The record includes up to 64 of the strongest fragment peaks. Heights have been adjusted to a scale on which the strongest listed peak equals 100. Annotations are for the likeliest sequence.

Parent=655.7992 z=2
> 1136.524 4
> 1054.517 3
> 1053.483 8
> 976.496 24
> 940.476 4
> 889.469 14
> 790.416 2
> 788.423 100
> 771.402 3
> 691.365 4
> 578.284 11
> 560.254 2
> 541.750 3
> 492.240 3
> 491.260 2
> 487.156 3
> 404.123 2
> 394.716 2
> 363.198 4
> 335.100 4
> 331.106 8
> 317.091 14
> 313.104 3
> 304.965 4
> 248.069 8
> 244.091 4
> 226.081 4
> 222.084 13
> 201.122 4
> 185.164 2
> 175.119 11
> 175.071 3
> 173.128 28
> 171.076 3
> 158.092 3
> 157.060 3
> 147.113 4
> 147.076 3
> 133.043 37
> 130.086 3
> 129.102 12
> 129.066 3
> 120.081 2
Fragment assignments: 175.12 = y1, 363.20 = y3, 491.26 = y4, 578.28 = y5, 691.37 = y6, 788.42 = y7, 394.72 = y7(2+), 889.47 = y8, 976.50 = y9, 1136.52 = y10, 175.07 = b2, 335.10 = b3, 158.09 = y1-17, 771.40 = y7-17, 560.25 = y10-17(2+), 157.06 = b2-18, 317.09 = b3-18, 404.12 = b4-18, 147.08 = a2, 173.13 = int LS-28, 201.12 = int LS, 248.07 = int SC[+57.0215], 133.04 = immonium C(cam)
Interpretation: SSC[+57.0215]STPLSQTSR [confident, 99%]
Mods: carbamidomethylation on C3; Share of listed intensity explained: 76%; Cleavages seen: 9 of 11; Precursor neutral mass: 1309.584 Da; Stretches of unproven order: T10-S11

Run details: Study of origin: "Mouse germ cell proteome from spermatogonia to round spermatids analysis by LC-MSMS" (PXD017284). Sampled organism(s): Mus musculus. Recorded for this sample: material: male germ cells; fraction: fraction 2. The peptides result from digestion with trypsin. Precursors were fragmented using HCD; instrument: Q Exactive HF.